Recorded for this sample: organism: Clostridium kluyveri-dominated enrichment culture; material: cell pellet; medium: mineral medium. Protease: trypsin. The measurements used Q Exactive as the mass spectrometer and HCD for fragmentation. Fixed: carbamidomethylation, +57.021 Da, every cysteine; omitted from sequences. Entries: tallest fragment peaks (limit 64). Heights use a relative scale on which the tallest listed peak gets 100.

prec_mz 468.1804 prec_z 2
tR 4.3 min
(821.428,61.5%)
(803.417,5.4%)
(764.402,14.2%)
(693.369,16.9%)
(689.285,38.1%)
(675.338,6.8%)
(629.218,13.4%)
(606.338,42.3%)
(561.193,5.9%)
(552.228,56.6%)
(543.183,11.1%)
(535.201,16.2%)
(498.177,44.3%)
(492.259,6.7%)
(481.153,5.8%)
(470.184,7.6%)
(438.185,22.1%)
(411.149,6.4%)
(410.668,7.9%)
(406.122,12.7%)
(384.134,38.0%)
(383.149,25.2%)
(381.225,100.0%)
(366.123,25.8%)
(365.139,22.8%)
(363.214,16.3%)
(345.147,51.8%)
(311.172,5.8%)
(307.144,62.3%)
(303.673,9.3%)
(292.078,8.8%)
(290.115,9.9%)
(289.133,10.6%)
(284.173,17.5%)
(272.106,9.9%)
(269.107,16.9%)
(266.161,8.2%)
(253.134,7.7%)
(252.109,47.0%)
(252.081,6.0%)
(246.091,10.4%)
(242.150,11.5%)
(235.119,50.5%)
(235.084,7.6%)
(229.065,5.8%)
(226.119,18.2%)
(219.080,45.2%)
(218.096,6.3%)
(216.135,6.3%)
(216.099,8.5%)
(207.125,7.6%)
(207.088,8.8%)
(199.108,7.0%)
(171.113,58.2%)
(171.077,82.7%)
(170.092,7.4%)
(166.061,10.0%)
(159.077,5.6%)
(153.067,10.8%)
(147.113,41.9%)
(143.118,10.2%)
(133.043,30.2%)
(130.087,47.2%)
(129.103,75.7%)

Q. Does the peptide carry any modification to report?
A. None to report.

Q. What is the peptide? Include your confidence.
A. DMHNMCK, high

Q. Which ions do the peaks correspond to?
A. 129.10 -> y1-H2O, 130.09 -> y1-NH3, 133.04 -> Imm-C(cam), 147.11 -> y1, 219.08 -> a2, 229.07 -> b2-H2O, 289.13 -> y2-H2O, 290.12 -> y2-NH3, 307.14 -> y2, 345.15 -> y5²⁺, 366.12 -> b3-H2O, 383.15 -> internal MHN, 384.13 -> b3, 406.12 -> internal NMC, 410.67 -> y6²⁺, 438.19 -> y3, 470.18 -> a4, 481.15 -> b4-NH3, 498.18 -> b4, 535.20 -> y4-NH3, 543.18 -> internal HNMC, 552.23 -> y4, 629.22 -> b5, 689.29 -> y5
Probably co-isolated: IGASPQPHK/2 at m/z 467.76, with 171.11 -> b2, 242.15 -> b3, 284.17 -> y2, 381.23 -> y3, 606.34 -> y5, 693.37 -> y6, 764.40 -> y7, 821.43 -> y8